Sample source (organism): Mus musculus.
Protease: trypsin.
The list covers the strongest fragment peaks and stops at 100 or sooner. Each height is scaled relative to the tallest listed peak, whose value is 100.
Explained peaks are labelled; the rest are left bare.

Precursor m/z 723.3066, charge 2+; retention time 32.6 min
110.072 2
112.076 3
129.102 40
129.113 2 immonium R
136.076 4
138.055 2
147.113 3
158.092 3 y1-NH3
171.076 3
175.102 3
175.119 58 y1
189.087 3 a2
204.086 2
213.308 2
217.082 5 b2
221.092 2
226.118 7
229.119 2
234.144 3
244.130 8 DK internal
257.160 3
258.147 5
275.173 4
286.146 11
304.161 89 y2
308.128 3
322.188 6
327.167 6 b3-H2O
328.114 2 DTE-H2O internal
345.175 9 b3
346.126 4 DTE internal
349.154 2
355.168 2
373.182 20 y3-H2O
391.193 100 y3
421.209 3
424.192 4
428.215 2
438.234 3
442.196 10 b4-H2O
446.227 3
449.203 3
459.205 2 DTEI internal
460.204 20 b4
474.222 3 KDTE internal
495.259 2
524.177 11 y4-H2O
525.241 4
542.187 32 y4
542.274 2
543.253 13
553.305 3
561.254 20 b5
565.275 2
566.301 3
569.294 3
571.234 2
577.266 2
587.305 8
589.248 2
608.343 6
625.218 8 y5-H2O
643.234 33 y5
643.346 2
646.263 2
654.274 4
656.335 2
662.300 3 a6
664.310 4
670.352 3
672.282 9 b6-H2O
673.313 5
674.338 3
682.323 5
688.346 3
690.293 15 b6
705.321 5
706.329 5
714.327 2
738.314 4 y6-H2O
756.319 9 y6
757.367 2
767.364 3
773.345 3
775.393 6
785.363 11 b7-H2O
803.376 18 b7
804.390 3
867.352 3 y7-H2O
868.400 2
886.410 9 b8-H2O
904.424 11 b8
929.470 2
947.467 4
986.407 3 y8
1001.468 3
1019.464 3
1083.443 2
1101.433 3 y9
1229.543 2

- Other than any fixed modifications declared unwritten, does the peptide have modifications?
  Yes. The peptide carries the following: trioxidation on C9.

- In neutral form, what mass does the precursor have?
  It is 1444.599 Da, since (m/z − 1.00728) × 2 gives that value.

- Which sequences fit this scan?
  TDKDTEITC[+47.9847]SER
Confidence: 0.90

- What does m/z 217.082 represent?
  Assignment for m/z 217.082: b2, i.e. the first 2 residues (TD), charge 1+.

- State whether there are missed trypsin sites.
  1 left uncut: after K3.

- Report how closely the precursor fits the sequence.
  From the calculated m/z, 723.3067, an error of -0.1 ppm follows.

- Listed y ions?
  y1, y2, y3, y4, y5, y6, y8 and y9.